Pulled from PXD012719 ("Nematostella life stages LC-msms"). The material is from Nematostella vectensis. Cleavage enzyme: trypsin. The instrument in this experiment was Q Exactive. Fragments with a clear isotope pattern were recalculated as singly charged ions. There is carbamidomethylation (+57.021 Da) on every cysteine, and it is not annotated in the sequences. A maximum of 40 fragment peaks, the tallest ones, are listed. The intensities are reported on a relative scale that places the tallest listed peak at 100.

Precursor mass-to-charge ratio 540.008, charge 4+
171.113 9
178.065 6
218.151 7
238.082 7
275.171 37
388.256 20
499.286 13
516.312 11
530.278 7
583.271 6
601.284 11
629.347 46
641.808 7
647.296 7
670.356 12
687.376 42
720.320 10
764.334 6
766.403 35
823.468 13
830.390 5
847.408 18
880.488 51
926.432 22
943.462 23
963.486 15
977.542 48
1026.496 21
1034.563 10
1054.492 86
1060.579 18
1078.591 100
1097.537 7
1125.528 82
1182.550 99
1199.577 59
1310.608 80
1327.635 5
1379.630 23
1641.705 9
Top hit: MREIVHCQAGQCGNQIGAK
Assignment confidence: secure
Other possibilities: none
PTMs: only the fixed ones
Theoretical neutral mass: 2156.0037 Da
Intensity explained: 63%
Cleavages seen: 14 of 18
Precursor neutral mass: 2156.003 Da
Peak identities: b10 at 1182.550; b8 at 1054.492; b9 at 1125.528; b11 at 1310.608; b5 at 629.347; y7 at 687.376; y3 at 275.171; b6 at 766.403; b7 at 926.432; a8 at 1026.496; y4 at 388.256; y8 at 847.408; y5-NH3 at 499.286; y7-NH3 at 670.356; y5 at 516.312; internal IG at 171.113; b14 at 1641.705; b4 at 530.278; a9 at 1097.537; y2 at 218.151; b17^3+ at 647.296; b10-NH3^2+ at 583.271; b13^2+ at 764.334; y8-NH3 at 830.390